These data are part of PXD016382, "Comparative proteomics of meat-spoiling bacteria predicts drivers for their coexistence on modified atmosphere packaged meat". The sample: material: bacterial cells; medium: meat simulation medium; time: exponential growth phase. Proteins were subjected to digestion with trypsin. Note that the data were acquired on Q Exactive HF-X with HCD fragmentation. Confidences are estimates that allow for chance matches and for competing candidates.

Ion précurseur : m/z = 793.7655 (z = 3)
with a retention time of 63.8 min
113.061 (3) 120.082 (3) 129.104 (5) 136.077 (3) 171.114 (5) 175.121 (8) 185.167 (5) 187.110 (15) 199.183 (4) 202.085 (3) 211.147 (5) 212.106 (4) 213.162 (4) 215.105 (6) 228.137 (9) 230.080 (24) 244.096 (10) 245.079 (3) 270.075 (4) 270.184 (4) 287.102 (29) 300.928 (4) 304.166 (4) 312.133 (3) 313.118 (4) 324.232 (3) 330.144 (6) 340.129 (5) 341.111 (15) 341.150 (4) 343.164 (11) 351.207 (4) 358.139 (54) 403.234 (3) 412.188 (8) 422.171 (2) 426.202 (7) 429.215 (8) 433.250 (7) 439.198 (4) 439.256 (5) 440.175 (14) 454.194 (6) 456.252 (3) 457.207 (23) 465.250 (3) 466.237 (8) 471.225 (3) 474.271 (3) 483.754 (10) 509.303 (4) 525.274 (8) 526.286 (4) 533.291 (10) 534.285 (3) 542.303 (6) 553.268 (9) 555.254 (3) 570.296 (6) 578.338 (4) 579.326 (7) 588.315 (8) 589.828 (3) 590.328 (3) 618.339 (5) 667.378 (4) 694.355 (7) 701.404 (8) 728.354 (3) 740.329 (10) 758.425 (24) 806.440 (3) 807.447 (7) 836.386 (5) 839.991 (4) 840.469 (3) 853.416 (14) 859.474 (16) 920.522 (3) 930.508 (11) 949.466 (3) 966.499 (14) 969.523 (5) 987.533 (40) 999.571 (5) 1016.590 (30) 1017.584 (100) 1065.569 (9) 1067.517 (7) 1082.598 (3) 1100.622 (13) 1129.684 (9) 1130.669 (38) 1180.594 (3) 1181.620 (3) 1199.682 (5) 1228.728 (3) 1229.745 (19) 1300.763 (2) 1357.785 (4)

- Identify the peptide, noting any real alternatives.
  DVPNEVNADIIVIGATGLNAVER
Certainty: secure, 99%

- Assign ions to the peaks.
  175.121: y1, 187.110: a2, 215.105: b2, 270.184: internal VIG, 304.166: y2, 341.150: internal PNE, 343.164: internal NEV, 351.207: y6++, 403.234: y3, 426.202: b4, 474.271: y4, 542.303: y11-NH3++, 555.254: b5, 570.296: y5-H2O, 588.315: y5, 701.404: y6, 758.425: y7, 859.474: y8, 930.508: y9, 969.523: y10-H2O, 987.533: y10, 1067.517: b10, 1082.598: y11-H2O, 1100.622: y11, 1180.594: b11, 1199.682: y12
Likely co-fragmented peptide: NDGAVLPILDLNGFK, charge 2, m/z 793.44; its peaks: 230.080: b2, 287.102: b3, 358.139: b4, 457.207: b5, 465.250: y4, 578.338: y5, 1016.590: y9